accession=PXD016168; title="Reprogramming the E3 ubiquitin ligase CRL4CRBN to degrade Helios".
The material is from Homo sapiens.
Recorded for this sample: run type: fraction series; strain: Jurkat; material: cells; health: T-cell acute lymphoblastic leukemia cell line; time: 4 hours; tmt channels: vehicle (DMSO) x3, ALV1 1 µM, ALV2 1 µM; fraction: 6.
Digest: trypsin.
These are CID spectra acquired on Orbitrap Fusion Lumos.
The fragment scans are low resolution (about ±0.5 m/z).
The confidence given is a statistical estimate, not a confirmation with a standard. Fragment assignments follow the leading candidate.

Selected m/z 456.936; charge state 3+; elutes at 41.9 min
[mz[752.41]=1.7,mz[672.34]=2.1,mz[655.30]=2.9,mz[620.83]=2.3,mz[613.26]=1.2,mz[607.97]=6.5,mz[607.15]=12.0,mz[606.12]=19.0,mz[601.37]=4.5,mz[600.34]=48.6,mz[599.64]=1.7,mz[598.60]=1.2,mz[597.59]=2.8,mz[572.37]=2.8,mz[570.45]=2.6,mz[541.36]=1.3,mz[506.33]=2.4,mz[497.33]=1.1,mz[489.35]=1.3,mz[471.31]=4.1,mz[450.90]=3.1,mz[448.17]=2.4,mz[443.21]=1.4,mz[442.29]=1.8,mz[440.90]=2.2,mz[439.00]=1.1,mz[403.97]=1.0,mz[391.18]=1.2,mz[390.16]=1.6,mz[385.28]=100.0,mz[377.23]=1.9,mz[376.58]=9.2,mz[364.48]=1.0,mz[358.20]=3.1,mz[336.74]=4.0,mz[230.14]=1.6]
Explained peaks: 672.34 y5 | 336.74 y5²⁺ | 385.28 y6²⁺ | 506.33 y8²⁺ | 358.20 b1 | 600.34 b3 | 440.90 y7-H2O²⁺ | 572.37 a3 | 376.58 y6-NH3²⁺ or y6-H2O²⁺ | 601.37 b3 isotope
Candidate sequences: {"(+229.16)-QIEPPFRPR": "99%"}
Molecular formula: C60[13C]4H102N17[15N]O15; Calculated monoisotopic mass: 1367.7877 Da; Bond coverage: 3 of 8; From protein: Protein kinase C eta type (PRKCH, P24723); Protein positions: 626-634; Taxon: Homo sapiens; Observed mass: 1367.786 Da